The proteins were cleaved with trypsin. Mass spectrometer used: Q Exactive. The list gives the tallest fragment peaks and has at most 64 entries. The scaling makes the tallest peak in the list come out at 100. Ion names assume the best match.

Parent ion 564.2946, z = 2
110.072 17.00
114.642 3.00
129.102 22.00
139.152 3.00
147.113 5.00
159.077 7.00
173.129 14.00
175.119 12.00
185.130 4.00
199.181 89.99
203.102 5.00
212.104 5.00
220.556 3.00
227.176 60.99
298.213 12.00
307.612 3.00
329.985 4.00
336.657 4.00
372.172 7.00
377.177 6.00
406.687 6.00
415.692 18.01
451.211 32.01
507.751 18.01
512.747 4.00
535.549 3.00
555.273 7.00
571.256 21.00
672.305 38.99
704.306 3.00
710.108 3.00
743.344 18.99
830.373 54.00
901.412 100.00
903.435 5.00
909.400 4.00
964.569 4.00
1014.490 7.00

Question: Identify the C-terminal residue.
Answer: R (arginine).

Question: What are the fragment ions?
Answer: 175.119: y1, 377.177: y3, 571.256: y5, 672.305: y6, 336.657: y6^2, 743.344: y7, 372.172: y7^2, 830.373: y8, 415.692: y8^2, 901.412: y9, 451.211: y9^2, 1014.490: y10, 507.751: y10^2, 227.176: b2, 298.213: b3, 406.687: y8-H2O^2, 199.181: a2, 159.077: internal-AS, 185.130: internal-LA, 110.072: imm. H

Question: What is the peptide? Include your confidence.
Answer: LLASATGHSDR
Assignment confidence: 0.99

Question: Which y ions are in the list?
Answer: y1, y3, y5, y6, y7, y8, y9 and y10.

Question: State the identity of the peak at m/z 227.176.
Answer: m/z 227.176 is due to b2, that is, the first 2 residues (LL), charge 1+.

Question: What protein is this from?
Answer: Echinoderm microtubule-associated protein-like 6 (Eml6, Q5SQM0), residues 142 to 152.

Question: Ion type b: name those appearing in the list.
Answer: b2 and b3.